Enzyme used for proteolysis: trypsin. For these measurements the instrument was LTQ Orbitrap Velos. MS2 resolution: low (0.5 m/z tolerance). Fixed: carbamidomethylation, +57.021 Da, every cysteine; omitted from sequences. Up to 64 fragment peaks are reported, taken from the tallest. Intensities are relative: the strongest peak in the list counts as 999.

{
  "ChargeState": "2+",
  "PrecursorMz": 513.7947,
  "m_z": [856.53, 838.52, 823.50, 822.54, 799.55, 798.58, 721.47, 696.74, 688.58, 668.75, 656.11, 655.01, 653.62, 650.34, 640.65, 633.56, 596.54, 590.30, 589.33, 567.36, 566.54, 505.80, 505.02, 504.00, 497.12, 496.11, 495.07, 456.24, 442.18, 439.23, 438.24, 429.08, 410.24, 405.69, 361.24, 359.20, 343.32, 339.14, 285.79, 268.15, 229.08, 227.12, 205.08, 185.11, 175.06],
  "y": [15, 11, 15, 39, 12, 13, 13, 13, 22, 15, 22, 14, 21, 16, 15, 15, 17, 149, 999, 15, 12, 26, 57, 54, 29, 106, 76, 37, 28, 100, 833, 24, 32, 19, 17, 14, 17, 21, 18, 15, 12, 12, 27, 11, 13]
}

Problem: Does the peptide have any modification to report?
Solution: No modifications to list.

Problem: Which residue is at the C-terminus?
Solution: Valine (V).

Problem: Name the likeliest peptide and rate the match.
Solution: VAPAVPSTVSV (confidence 0.98)

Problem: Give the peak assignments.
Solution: y_2 205.08, y_6 589.33, y_7 688.58, b_4 339.14, b_5 438.24, b_9 822.54, a_5 410.24, prec-H2O 2+ 505.02, b_5 isotope 439.23, y_6 isotope 590.30, b_9 isotope 823.50

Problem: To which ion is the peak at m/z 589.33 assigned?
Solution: Peak m/z 589.33 -> y_6: the last 6 residues (PSTVSV), charge 1+.